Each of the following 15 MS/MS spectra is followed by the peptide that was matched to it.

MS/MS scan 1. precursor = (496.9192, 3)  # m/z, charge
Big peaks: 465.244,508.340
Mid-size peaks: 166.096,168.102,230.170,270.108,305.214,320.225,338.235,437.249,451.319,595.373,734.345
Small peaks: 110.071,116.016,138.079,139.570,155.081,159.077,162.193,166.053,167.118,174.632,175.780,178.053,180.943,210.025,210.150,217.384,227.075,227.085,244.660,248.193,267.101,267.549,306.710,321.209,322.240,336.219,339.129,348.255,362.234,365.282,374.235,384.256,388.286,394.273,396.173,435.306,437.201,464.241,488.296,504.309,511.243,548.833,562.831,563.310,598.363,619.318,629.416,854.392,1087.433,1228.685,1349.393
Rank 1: (+304.21)-C(+57.02)PGDC(+57.02)SGK(+304.21) (prob. 0.99)
Calculated monoisotopic mass: 1487.7358 Da | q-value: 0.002 | From protein: Tenascin-R (Tnr, Q05546) | Residues the ladder does not order: P2-G3
Assignments:
451.32,y1+
508.34,y2+
595.37,y3+
465.24,b1+
619.32,b3+
734.35,b4+
437.25,a1+
270.11,internal PGD
305.21,whole tag

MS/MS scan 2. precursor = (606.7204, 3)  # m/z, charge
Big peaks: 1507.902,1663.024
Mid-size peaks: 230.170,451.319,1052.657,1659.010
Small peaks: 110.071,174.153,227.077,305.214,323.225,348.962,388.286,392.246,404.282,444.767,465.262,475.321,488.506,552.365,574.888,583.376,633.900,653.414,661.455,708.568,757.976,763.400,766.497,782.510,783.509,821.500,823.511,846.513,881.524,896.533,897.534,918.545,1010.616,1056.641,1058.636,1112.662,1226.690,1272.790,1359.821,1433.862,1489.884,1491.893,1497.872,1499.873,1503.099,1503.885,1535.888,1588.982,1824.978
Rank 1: (+304.21)-SLK(+304.21)DITTK(+304.21) (prob. 0.90)
Calculated monoisotopic mass: 1817.1444 Da | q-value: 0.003 | Residues the ladder does not order: L2-K3
Assignments:
451.32,y1+
552.37,y2+
653.41,y3+
766.50,y4+
881.52,y5+
392.25,b1+
1052.66,b4+
583.38,b5++
633.90,b6++
305.21,whole tag

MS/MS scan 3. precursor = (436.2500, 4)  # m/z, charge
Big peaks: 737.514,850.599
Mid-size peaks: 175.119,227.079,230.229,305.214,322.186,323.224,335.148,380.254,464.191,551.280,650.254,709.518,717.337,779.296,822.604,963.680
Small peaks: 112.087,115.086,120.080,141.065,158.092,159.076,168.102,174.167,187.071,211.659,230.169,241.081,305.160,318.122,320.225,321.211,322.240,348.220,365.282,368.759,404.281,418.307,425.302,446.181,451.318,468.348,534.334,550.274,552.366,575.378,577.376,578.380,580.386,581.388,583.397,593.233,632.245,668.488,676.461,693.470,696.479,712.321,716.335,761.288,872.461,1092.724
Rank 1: (+304.21)-K(+304.21)LLEGEEC(+57.02)R (prob. 0.99)
Calculated monoisotopic mass: 1740.9690 Da | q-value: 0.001 | Residues the ladder does not order: none
Assignments:
175.12,y1+
335.15,y2+
464.19,y3+
593.23,y4+
650.25,y5+
779.30,y6+
737.51,b1+
850.60,b2+
963.68,b3+
1092.72,b4+
575.38,b5++
158.09,y1-NH3+
318.12,y2-NH3+
446.18,y3-H2O+
632.25,y5-H2O+
761.29,y6-H2O+
709.52,a1+
822.60,a2+
159.08,internal EG-CO
187.07,internal EG
112.09,R-NH3 immonium
305.21,whole tag

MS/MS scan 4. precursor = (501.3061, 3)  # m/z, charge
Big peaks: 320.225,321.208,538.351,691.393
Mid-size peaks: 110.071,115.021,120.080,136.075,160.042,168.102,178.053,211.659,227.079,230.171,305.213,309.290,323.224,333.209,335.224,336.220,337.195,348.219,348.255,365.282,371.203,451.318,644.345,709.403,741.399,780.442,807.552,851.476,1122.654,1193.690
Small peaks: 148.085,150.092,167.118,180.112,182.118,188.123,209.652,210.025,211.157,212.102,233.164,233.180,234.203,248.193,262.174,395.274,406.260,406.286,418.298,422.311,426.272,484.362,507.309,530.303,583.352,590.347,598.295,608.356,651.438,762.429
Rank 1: (+304.21)-TTTTAAISK(+304.21) (prob. 0.99)
Calculated monoisotopic mass: 1500.9009 Da | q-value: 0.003 | From protein: Diphosphomevalonate decarboxylase (Mvd, Q62967) | Residues the ladder does not order: none
Assignments:
451.32,y1+
538.35,y2+
651.44,y3+
406.26,b1+
507.31,b2+
608.36,b3+
709.40,b4+
780.44,b5+
851.48,b6+
590.35,b3-H2O+
691.39,b4-H2O+
762.43,b5-H2O+
305.21,whole tag

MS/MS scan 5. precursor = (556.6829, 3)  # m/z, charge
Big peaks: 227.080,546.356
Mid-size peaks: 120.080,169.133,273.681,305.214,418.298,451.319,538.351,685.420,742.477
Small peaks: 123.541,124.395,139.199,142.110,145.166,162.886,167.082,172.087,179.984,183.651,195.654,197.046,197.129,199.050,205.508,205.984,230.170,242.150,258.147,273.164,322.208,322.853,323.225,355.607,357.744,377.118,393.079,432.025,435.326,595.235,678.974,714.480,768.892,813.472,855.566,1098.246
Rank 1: (+304.21)-LQPVLQFSK(+304.21) (prob. 0.99)
Calculated monoisotopic mass: 1667.0267 Da | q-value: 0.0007 | From protein: Spastin (Spast, A0A0G2K590) | Residues the ladder does not order: P3-V4
Assignments:
451.32,y1+
538.35,y2+
685.42,y3+
813.47,y4+
418.30,b1+
546.36,b2+
742.48,b4+
855.57,b5+
714.48,a4+
169.13,internal PV-CO
197.13,internal PV
242.15,internal LQ
120.08,F immonium
305.21,whole tag

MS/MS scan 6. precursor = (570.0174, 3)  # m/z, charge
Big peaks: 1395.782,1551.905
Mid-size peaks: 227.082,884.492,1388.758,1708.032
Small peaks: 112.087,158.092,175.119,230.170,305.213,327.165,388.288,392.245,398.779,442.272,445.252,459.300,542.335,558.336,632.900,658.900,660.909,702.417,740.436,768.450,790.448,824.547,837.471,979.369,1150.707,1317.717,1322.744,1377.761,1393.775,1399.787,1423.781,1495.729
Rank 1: (+304.21)-SK(+304.21)PTQIGVNR (prob. 0.90)
Calculated monoisotopic mass: 1707.0288 Da | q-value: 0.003 | Residues the ladder does not order: P3-Q5, V8-N9
Assignments:
175.12,y1+
445.25,y4+
558.34,y5+
884.49,y8+
658.90,y9++
392.25,b1+
824.55,b2+
1150.71,b5+
660.91,b7++
158.09,y1-NH3+
1708.03,precursor+
112.09,R-NH3 immonium
305.21,whole tag

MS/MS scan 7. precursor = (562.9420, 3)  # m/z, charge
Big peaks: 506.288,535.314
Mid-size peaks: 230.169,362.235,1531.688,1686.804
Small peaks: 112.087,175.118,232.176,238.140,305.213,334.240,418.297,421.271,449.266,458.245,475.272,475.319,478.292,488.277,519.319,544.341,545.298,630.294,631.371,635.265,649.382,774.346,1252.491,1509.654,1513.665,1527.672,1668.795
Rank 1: (+304.21)-LGSSC(+57.02)SGSGDSGRR (prob. 0.90)
Calculated monoisotopic mass: 1685.8076 Da | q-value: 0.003 | From protein: Filaggrin-2 (FLG2, Q5D862) | Residues the ladder does not order: C5-D10, S11-R13
Assignments:
175.12,y1+
475.27,y4+
238.14,y4++
635.27,y13++
418.30,b1+
475.32,b2+
649.38,b4+
458.25,y4-NH3+
630.29,y6-NH3+
774.35,y8-NH3+
1252.49,y13-NH3+
544.34,b3-H2O+
631.37,b4-H2O+
1686.80,precursor+
112.09,R-NH3 immonium
305.21,whole tag

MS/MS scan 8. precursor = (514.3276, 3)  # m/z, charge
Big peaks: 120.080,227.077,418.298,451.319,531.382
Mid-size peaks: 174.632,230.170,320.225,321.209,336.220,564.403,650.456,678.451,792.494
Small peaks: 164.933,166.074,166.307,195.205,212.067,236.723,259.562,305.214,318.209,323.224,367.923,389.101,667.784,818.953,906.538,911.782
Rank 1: (+304.21)-ILFNNAIK(+304.21) (prob. 0.99)
Calculated monoisotopic mass: 1539.9634 Da | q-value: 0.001 | From protein: Asparagine synthetase [glutamine-hydrolyzing] (Asns, P49088) | Residues the ladder does not order: none
Assignments:
451.32,y1+
564.40,y2+
418.30,b1+
531.38,b2+
678.45,b3+
792.49,b4+
906.54,b5+
650.46,a3+
120.08,F immonium
305.21,whole tag

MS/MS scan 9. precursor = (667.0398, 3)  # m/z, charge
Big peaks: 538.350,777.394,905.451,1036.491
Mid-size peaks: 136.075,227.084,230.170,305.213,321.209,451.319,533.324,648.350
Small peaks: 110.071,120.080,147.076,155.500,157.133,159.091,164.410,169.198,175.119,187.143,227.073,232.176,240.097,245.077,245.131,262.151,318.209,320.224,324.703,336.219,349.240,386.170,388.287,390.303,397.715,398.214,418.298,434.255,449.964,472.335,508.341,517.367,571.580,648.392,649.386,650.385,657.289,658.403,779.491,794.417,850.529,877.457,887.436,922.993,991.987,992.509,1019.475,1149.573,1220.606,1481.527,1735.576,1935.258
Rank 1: (+304.21)-EVDEQMLAIQSK(+304.21) (prob. 0.99)
Calculated monoisotopic mass: 1998.0953 Da | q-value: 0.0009 | Residues the ladder does not order: I9-Q10
Assignments:
451.32,y1+
538.35,y2+
779.49,y4+
850.53,y5+
434.26,b1+
533.32,b2+
648.35,b3+
777.39,b4+
905.45,b5+
1036.49,b6+
1149.57,b7+
1220.61,b8+
648.39,y3-H2O+
649.39,y3-NH3+
324.70,y3-H2O++
887.44,b5-H2O+
877.46,a5+
245.08,internal DE
245.13,internal ML
305.21,whole tag

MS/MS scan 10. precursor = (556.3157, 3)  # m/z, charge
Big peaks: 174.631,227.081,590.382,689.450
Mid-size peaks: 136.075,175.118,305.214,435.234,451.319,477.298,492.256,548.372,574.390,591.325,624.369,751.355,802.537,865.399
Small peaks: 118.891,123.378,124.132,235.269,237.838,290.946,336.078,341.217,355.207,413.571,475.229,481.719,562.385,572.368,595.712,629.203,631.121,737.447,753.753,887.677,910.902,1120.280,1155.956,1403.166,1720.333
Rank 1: (+304.21)-ATLVLNC(+57.02)VGPYR (prob. 0.99)
Calculated monoisotopic mass: 1665.9197 Da | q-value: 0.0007 | From protein: Saccharopine dehydrogenase-like oxidoreductase (Sccpdh, Q6AY30) | Residues the ladder does not order: A1-T2, P10-Y11
Assignments:
175.12,y1+
435.23,y3+
492.26,y4+
591.33,y5+
751.36,y6+
865.40,y7+
477.30,b2+
590.38,b3+
689.45,b4+
802.54,b5+
475.23,y4-NH3+
572.37,b3-H2O+
562.39,a3+
136.08,Y immonium
305.21,whole tag

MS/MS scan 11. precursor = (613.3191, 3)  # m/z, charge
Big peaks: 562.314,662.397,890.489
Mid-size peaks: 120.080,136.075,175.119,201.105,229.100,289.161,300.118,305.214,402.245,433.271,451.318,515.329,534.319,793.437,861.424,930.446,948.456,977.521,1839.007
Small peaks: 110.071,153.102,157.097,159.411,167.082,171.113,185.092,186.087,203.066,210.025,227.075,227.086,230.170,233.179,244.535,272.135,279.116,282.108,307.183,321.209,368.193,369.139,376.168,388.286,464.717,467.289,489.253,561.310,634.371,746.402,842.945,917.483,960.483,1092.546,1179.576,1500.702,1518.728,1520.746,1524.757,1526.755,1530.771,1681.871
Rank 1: (+304.21)-QEPSDSPMFIINR (prob. 0.99)
Calculated monoisotopic mass: 1836.9365 Da | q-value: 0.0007 | From protein: Desmoglein-1 (DSG1, Q02413) | Residues the ladder does not order: none
Assignments:
175.12,y1+
289.16,y2+
402.25,y3+
515.33,y4+
662.40,y5+
793.44,y6+
890.49,y7+
977.52,y8+
1092.55,y9+
1179.58,y10+
433.27,b1+
562.31,b2+
746.40,b4+
861.42,b5+
948.46,b6+
272.14,y2-NH3+
930.45,b6-H2O+
534.32,a2+
157.10,internal PS-CO
167.08,internal PS-H2O
185.09,internal PS
201.11,internal PM-CO
203.07,internal SD
229.10,internal PM
279.12,internal MF
282.11,internal PSD-H2O
300.12,internal PSD
376.17,internal PMF
489.25,internal PMFI
120.08,F immonium
305.21,whole tag

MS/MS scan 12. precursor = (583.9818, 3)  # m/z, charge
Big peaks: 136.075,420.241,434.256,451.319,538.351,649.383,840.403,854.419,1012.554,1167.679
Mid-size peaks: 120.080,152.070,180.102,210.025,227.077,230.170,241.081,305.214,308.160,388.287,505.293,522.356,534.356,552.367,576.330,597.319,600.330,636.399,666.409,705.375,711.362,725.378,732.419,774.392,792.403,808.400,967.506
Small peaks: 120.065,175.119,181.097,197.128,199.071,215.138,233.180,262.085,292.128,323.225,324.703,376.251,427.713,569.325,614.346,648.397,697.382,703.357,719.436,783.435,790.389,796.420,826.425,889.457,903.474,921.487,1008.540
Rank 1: (+304.21)-EYQELM(+15.99)NAK(+304.21) (prob. 0.95)
Calculated monoisotopic mass: 1748.9264 Da | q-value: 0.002 | From protein: Type II keratin Kb24 (Krt84, A6KCQ4) | Residues the ladder does not order: none
Assignments:
451.32,y1+
522.36,y2+
636.40,y3+
783.44,y4+
434.26,b1+
597.32,b2+
725.38,b3+
854.42,b4+
967.51,b5+
719.44,y4-CH4SO+
1008.54,y6-NH3+
569.33,a2+
697.38,a3+
826.43,a4+
136.08,Y immonium
305.21,whole tag

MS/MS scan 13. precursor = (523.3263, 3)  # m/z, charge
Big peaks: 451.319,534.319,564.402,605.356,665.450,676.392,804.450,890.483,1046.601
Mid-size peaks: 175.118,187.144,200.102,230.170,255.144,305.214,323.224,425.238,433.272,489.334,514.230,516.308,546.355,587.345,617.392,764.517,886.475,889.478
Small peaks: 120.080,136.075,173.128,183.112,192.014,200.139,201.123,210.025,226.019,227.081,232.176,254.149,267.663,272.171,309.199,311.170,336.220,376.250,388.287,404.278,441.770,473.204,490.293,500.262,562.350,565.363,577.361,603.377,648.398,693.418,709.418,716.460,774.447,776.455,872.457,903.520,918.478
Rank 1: (+304.21)-QTAAQVTLK(+304.21) (prob. 0.99)
Calculated monoisotopic mass: 1566.9590 Da | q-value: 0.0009 | Residues the ladder does not order: none
Assignments:
451.32,y1+
564.40,y2+
665.45,y3+
764.52,y4+
433.27,b1+
534.32,b2+
605.36,b3+
676.39,b4+
804.45,b5+
903.52,b6+
516.31,b2-H2O+
587.35,b3-H2O+
577.36,a3+
648.40,a4+
776.46,a5+
173.13,internal VT-CO
183.11,internal VT-H2O
200.10,internal AQ
201.12,internal VT
305.21,whole tag

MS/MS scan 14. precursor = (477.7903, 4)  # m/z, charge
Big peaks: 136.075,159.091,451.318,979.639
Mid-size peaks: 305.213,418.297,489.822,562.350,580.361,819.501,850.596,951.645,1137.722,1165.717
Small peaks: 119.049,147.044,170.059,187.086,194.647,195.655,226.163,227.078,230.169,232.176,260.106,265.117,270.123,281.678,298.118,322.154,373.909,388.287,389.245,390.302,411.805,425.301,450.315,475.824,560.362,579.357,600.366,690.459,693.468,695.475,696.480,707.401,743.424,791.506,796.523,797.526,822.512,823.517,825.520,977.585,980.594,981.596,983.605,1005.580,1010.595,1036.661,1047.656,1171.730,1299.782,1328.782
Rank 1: (+304.21)-IK(+304.21)EWYEK(+304.21) (prob. 0.99)
Calculated monoisotopic mass: 1907.1338 Da | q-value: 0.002 | Residues the ladder does not order: none
Assignments:
451.32,y1+
226.16,y1++
580.36,y2+
743.42,y3+
418.30,b1+
850.60,b2+
979.64,b3+
1165.72,b4+
1328.78,b5+
562.35,y2-H2O+
281.68,y2-H2O++
390.30,a1+
951.65,a3+
1137.72,a4+
136.08,Y immonium
159.09,W immonium
305.21,whole tag

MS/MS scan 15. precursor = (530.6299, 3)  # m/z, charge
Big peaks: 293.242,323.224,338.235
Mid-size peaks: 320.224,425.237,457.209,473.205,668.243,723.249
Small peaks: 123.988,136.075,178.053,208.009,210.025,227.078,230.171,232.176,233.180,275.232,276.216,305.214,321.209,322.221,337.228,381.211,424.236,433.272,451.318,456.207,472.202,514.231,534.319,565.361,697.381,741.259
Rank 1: (+304.21)-QTYEQANK(+304.21) (prob. 0.90)
Calculated monoisotopic mass: 1588.8706 Da | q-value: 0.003 | From protein: Disks large homolog 3 (Dlg3, Q62936) | Residues the ladder does not order: E4-A6
Assignments:
451.32,y1+
565.36,y2+
433.27,b1+
534.32,b2+
697.38,b3+
136.08,Y immonium
305.21,whole tag

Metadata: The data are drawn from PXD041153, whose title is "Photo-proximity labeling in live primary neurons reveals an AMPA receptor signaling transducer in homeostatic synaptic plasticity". Sampled organism(s): Rattus norvegicus. Photo-proximity labeling with antibody-conjugated flavin photocatalysts was used in live primary rat neurons to biotinylate and recover proteins near the GluA1 subunit of AMPA receptors. Enriched proteins were quantified by TMT multiplexed proteomics to find interactors, leading to a calcium sensor involved in homeostatic plasticity. Digestion: trypsin. The instrument in this experiment was Orbitrap Exploris 480. Fragments with a clear isotope pattern were recalculated as singly charged ions.